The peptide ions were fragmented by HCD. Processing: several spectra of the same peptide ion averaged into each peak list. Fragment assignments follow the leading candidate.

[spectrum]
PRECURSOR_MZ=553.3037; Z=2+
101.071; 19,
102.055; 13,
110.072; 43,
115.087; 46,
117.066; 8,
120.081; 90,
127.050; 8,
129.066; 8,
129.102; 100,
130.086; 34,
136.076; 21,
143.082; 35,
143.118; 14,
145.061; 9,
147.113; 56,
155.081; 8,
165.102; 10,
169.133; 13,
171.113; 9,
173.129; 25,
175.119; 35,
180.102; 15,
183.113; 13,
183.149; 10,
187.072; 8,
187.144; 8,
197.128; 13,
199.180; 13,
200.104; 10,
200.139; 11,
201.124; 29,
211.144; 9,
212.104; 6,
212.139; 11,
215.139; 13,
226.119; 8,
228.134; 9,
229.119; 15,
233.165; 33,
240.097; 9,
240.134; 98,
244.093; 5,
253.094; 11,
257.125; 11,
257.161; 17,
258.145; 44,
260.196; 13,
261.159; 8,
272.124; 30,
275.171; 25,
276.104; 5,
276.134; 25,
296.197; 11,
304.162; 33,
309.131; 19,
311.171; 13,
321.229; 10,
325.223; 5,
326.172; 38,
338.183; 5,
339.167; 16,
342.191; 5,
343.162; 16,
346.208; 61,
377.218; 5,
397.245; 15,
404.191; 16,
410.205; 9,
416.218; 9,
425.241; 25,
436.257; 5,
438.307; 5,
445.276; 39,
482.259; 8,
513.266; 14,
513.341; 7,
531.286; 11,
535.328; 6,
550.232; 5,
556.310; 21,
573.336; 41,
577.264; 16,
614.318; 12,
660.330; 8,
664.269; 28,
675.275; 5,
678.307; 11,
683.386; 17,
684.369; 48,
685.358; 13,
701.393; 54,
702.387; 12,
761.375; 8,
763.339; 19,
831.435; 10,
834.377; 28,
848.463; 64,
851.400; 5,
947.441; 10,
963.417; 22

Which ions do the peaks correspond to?
147.11 [y1]; 275.17 [y2]; 346.21 [y3]; 445.28 [y4]; 573.34 [y5]; 701.39 [y6]; 848.46 [y7]; 145.06 [b2]; 258.15 [b3]; 831.44 [b8]; 129.10 [y1-H2O]; 130.09 [y1-NH3]; 257.16 [y2-H2O]; 556.31 [y5-NH3]; 684.37 [y6-NH3]; 416.22 [y7-NH3^2+]; 127.05 [b2-H2O]; 240.13 [b3-H2O]; 117.07 [a2]; 404.19 [FQQ internal]; 101.07 [imm Q]; 120.08 [imm F]; 702.39 [y6 13C]

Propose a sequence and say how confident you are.
GSLFQQVAQK
Confidence: 0.99

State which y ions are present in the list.
y1, y2, y3, y4, y5, y6 and y7.

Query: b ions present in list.
b2, b3 and b8.